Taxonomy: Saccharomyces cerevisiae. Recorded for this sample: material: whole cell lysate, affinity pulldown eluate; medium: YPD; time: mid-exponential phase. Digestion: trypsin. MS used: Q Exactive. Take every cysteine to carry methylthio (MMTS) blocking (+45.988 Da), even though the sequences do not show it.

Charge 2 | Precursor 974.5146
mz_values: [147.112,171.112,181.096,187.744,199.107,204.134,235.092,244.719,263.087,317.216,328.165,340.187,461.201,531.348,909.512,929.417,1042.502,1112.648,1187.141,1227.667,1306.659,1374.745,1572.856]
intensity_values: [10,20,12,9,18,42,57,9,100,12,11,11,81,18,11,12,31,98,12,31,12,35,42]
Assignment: ICLPTFDPEELITLIGK (almost certain, 99%)
PTMs: only the fixed ones; Molecular formula: C89H146N18O26S2; Theoretical neutral mass: 1947.0097 Da; Precursor mass error: +2.5 ppm; Matched intensity: 83%; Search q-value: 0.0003; From protein: Branched-chain-amino-acid aminotransferase, cytosolic (BAT2, P47176); Species: Saccharomyces cerevisiae; Order taken from the database: I1-C2, P4-T5, P8-I12, T13-L14
Fragment matches:
  147.112 y1
  204.134 y2
  317.216 y3
  531.348 y5
  1112.648 y10
  1227.667 y11
  1374.745 y12
  1572.856 y14
  263.087 b2
  235.092 a2
  171.112 int. IG
  181.096 int. PT-H2O
  199.107 int. PT
  461.201 int. PTFD